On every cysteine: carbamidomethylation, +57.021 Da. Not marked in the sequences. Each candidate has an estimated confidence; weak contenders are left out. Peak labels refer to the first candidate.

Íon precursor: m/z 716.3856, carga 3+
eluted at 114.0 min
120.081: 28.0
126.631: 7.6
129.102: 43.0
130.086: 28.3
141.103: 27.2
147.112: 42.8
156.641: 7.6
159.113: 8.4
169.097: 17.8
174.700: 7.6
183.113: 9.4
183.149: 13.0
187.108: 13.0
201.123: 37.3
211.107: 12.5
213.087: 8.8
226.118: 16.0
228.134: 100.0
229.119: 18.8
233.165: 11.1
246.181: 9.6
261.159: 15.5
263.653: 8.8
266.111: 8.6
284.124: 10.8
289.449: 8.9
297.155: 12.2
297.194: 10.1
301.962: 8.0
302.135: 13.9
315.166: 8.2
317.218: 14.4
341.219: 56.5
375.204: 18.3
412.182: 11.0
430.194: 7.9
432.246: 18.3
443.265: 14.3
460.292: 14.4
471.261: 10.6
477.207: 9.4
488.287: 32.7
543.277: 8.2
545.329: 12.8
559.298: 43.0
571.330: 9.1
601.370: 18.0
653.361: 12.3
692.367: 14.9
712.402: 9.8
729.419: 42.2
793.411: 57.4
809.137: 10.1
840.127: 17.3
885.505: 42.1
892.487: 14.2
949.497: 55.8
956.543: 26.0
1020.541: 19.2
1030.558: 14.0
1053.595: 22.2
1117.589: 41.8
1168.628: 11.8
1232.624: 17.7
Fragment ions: 120.081 -> Imm-F | 129.102 -> y1-H2O | 130.086 -> y1-NH3 | 141.103 -> internal PA-CO | 147.112 -> y1 | 159.113 -> y3++ | 169.097 -> internal PA | 183.113 -> internal VT-H2O | 187.108 -> internal SV | 201.123 -> internal VT | 211.107 -> b2-NH3 | 213.087 -> internal DP | 226.118 -> internal PAG | 228.134 -> b2 | 229.119 -> internal ID | 233.165 -> internal LF-CO | 246.181 -> y2 | 261.159 -> internal LF | 284.124 -> internal DPA | 302.135 -> internal SVD | 315.166 -> internal GASV | 317.218 -> y3 | 341.219 -> b3 | 375.204 -> internal NLF | 432.246 -> y4 | 460.292 -> a4 | 471.261 -> b4-NH3 | 488.287 -> b4 | 545.329 -> y5 | 559.298 -> y11++ | 601.370 -> b5 | 692.367 -> y6 | 712.402 -> b7-NH3 | 729.419 -> b7 | 793.411 -> y7 | 885.505 -> y9-CH4SO | 892.487 -> y8 | 949.497 -> y9 | 956.543 -> y10-CH4SO | 1020.541 -> y10 | 1030.558 -> b10 | 1053.595 -> y11-CH4SO | 1117.589 -> y11 | 1168.628 -> y12-CH4SO | 1232.624 -> y12
ID: LNLFIGASVDPAGVTM[+15.9949]IDAVK (99%)
Modifications: oxidation on M16; Formula: C96H159N23O30S; Calculated mass: 2146.1344 Da; Error: +0.3 ppm; Bonds covered: 17 of 20; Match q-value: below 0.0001; Stretches of unproven order: L1-N2, G6-A7, S8-V9

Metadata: Protein cleavage by trypsin. Note that the data were acquired on Orbitrap Exploris 480 with HCD fragmentation.